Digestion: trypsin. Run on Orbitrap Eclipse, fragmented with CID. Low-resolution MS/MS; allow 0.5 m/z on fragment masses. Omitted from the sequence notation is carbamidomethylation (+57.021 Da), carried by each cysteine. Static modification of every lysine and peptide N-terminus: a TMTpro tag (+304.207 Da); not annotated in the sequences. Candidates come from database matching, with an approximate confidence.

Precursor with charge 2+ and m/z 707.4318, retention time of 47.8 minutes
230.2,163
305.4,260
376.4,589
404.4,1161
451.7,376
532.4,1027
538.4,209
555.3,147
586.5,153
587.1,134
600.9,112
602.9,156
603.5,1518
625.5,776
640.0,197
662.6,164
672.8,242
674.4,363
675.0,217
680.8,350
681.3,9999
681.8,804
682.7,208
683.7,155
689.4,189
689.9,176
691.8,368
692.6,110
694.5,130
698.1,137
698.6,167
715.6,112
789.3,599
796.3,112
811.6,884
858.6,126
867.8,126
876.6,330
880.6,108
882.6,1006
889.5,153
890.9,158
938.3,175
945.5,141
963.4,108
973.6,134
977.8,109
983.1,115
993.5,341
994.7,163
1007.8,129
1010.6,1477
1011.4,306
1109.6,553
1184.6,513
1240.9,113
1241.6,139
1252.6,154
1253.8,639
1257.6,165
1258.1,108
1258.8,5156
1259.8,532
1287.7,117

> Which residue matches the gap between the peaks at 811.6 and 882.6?
With a residue mass of 71.0, alanine (A) matches the gap of 71.0.

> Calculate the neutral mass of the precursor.
The neutral mass is 1412.849 Da, from (m/z − 1.00728) × 2.

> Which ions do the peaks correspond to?
y2 +SK (538.4) | y3 +S (625.5) | y5 +VS (811.6) | y6 +A (882.6) | y7 +Q (1010.6) | b1 +V (404.4) | b2 +Q (532.4) | b3 +A (603.5) | b6 +VSS (876.6) | a1 (376.4) | y7 iso1 (1011.4)

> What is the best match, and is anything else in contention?
VQAVSSSK (0.99)